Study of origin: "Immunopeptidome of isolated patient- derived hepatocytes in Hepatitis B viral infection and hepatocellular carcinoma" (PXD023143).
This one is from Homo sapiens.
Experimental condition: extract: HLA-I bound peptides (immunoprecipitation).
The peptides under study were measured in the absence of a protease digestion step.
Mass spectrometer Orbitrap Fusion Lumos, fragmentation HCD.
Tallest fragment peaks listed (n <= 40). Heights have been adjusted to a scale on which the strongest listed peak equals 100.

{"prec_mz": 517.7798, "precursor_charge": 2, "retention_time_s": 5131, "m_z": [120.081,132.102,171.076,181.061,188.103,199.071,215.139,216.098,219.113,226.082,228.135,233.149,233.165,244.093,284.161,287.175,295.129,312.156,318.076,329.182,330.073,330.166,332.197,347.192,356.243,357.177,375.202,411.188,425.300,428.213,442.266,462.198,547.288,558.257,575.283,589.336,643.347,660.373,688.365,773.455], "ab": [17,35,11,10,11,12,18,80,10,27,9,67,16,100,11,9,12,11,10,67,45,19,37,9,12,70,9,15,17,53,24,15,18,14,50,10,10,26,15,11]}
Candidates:
* NEIAFINTL (confidence 99%)
Mods: none
Precursor mass error: +0.6 ppm
Intensity explained: 79%
Cleavages seen: 7 of 8
Protein match: S phase cyclin A-associated protein in the endoplasmic reticulum (SCAPER, Q9BY12)
Neutral mass: 1033.545 Da
Stretches of unproven order: N1-E2
Ion assignments: immonium F 120.081, y1 132.102, y2-H2O 215.139, a2 216.098, AF internal 219.113, b2-H2O 226.082, IN internal 228.135, y2 233.149, b2 244.093, a3 329.182, y3-NH3 330.166, IAF internal 332.197, y3 347.192, b3 357.177, FIN internal 375.202, b4-NH3 411.188, b4 428.213, y4-H2O 442.266, a5 547.288, b5-NH3 558.257, b5 575.283, y5-H2O 589.336, y6-H2O 660.373, b6 688.365, y7-H2O 773.455